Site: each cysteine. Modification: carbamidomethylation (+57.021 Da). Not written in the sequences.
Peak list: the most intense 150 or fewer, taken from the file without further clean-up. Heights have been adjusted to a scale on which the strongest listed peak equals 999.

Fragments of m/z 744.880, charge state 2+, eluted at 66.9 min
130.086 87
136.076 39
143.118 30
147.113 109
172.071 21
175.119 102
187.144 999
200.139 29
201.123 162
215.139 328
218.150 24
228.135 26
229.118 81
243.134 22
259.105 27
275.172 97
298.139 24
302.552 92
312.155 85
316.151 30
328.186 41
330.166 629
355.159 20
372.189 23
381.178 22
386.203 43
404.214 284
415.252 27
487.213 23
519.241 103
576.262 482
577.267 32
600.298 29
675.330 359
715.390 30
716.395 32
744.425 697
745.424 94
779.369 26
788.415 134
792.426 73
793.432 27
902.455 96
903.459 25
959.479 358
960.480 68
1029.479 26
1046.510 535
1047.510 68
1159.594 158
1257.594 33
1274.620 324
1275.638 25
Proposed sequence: TLDLSGNLVGDEGAK, 99%
Mods: none | Elemental formula: C62H105N17O25 | Theoretical neutral mass: 1487.7468 Da | Intensity explained: 80% | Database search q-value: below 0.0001 | Protein: Protein NLRC3 (KK1_012516, A0A151TGR1) | Protein positions: 54-68 | Taxon: Cajanus cajan | Observed mass: 1487.745 Da
What each peak is: {"130.086": "y1-NH3", "147.113": "y1", "172.071": "GN internal", "187.144": "a2", "200.139": "y2-H2O", "201.123": "y2-NH3", "215.139": "b2", "218.150": "y2", "228.135": "NL internal", "229.118": "LD internal", "259.105": "SGN internal", "275.172": "y3", "298.139": "DLS-H2O internal", "312.155": "b3-H2O", "316.151": "DLS internal", "330.166": "b3", "372.189": "LSGN internal", "386.203": "y4-H2O", "404.214": "y4", "519.241": "y5", "576.262": "y6", "577.267": "y6 isotope", "675.330": "y7", "788.415": "y8", "902.455": "y9", "903.459": "y9 isotope", "959.479": "y10", "960.480": "y10 isotope", "1029.479": "y11-NH3", "1046.510": "y11", "1047.510": "y11 isotope", "1159.594": "y12", "1257.594": "y13-NH3", "1274.620": "y13"}

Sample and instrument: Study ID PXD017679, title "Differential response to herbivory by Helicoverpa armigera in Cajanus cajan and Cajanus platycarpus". The biological material was derived from Cajanus cajan. Experimental condition: material: leaf. The protein sample was treated with trypsin for digestion. Measurements were performed with Q Exactive HF as the instrument.